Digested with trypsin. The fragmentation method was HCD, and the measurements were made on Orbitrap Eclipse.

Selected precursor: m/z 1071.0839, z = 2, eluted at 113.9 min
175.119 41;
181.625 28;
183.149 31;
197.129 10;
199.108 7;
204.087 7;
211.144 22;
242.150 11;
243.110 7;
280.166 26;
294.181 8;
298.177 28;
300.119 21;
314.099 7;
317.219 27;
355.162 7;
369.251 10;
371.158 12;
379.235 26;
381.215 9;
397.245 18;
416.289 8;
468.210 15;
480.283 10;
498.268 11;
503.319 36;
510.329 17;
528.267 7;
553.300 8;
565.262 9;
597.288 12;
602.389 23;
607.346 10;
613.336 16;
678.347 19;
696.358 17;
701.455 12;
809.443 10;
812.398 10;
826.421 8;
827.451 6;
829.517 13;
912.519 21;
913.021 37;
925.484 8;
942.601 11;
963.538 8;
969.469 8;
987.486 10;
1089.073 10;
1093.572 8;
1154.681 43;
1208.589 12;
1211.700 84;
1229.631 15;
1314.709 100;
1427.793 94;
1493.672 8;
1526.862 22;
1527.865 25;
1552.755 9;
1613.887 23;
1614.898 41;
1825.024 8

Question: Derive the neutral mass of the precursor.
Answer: 2140.153 Da, the result of (m/z minus 1.00728) times 2.

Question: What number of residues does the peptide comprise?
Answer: It contains 21 residues.

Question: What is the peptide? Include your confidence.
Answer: DTTPLSVLCGPDIQVVSVGIK - confident, 99%

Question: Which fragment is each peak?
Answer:
1314.71	y_13
1427.79	y_14
1211.70	y_12
1154.68	y_11
1614.90	y_16 13C
913.02	y_18^2+ 13C
503.32	y_5
183.15	internal PL-28
298.18	internal PLS
317.22	y_3
280.17	internal PLS-18
1527.87	y_15 13C
602.39	y_6
1613.89	y_16
211.14	internal PL
1526.86	y_15
912.52	y_18^2+
300.12	b_3-18
397.25	internal PLSV
510.33	internal PLSVL
696.36	b_7-18
613.34	internal PLSVLC
829.52	y_8
597.29	b_6-18
701.46	y_7
242.15	internal IQ
942.60	y_9
809.44	b_8-18
987.49	b_10
416.29	y_4
553.30	internal PDIQV
969.47	b_10-18
199.11	internal TP
528.27	b_5
827.45	b_8